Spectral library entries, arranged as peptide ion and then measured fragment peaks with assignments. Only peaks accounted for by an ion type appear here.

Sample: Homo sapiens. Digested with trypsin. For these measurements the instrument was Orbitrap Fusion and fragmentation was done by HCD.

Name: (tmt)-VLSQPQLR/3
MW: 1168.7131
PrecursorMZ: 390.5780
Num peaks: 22
158.092 164 y1-NH3+
175.118 436 y1+
198.123 75 int. QP-CO
226.118 289 int. QP
230.169 958 whole tag
248.646 41 y4-NH3++
257.159 113 y4++
271.177 81 y2-NH3+
288.203 148 y2+
301.243 296 a1+
329.237 999 b1+
339.201 62 int. PQL
398.251 39 y3-H2O+
399.234 145 y3-NH3+
416.259 232 y3+
442.321 624 b2+
496.284 85 y4-NH3+
501.356 72 a3+
511.343 402 b3-H2O+
513.312 876 y4+
529.354 282 b3+
624.345 132 y5-NH3+
Posterior probability: 99%

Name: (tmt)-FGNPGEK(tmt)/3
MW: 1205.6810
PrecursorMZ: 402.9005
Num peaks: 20
120.080 33 F immonium
155.081 109 int. PG
230.169 422 whole tag
244.158 17 y2-H2O++
284.122 28 int. PGE
321.194 39 y4-H2O++
330.199 111 y4++
349.240 90 a1+
376.275 611 y1+
406.264 24 a2+
434.260 373 b2+
487.306 175 y2-H2O+
505.316 451 y2+
520.307 386 a3+
531.274 33 b3-NH3+
544.327 208 y3-H2O+
548.301 999 b3+
562.338 658 y3+
659.394 36 y4+
702.373 33 b5+
Posterior probability: 98%

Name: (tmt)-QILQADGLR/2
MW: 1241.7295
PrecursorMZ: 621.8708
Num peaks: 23
143.117 74 int. GL-CO
158.092 197 y1-NH3+
171.112 42 int. GL
175.118 999 y1+
230.169 479 whole tag
271.176 63 y2-NH3+
328.198 55 y3-NH3+
330.232 149 a1+
345.223 987 y3+
358.227 405 b1+
443.225 49 y4-NH3+
443.315 63 a2+
471.310 302 b2+
531.285 51 y5+
584.395 246 b3+
612.869 553 parent-H2O++
659.341 66 y6+
712.451 175 b4+
772.429 126 y7+
783.487 47 b5+
885.511 174 y8+
898.516 249 b6+
955.538 151 b7+
Posterior probability: 99%

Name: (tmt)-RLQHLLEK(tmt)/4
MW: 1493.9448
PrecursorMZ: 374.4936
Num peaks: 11
230.170 983 whole tag
255.496 36 b4+++
314.210 111 b3++
376.276 999 y1+
382.739 734 b4++
439.281 188 b5++
505.317 463 y2+
610.385 62 b3-NH3+
618.401 91 y3+
627.412 107 b3+
764.472 95 b4+
Posterior probability: 98%